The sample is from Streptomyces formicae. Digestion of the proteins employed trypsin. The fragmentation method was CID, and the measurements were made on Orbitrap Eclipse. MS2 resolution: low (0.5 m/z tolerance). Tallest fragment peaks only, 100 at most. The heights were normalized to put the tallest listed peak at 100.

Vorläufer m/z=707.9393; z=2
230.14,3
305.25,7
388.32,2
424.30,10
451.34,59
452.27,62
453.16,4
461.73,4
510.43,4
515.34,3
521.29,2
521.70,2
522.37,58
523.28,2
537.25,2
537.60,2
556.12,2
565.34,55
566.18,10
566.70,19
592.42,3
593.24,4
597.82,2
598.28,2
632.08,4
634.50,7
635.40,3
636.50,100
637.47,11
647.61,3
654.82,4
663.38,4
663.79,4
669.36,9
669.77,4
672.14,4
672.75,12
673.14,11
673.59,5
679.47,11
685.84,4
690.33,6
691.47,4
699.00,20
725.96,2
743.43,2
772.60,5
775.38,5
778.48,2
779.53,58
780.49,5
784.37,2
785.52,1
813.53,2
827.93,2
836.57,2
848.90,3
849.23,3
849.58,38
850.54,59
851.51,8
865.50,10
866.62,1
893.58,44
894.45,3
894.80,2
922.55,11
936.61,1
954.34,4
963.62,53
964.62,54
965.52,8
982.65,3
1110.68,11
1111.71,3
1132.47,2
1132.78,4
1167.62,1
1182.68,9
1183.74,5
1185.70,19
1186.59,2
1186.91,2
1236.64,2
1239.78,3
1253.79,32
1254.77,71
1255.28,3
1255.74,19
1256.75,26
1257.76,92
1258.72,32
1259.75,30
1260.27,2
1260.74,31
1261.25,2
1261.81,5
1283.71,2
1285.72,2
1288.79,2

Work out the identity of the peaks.
ion	m/z
a1	424.30
y1	451.34
b1	452.27
b1 isotope	453.16
y2	522.37
y2 isotope	523.28
b2	565.34
b2 isotope	566.18
b3	636.50
b3 isotope	637.47
a4	679.47
prec-H2O++	699.00
y4	779.53
y4 isotope	780.49
y5	850.54
y5 isotope	851.51
a5	865.50
b5	893.58
b5 isotope	894.45
y6	963.62
b6	964.62
b6 isotope	965.52

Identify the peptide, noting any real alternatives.
1) [TMTpro]-FLAAWAK[TMTpro]: very strong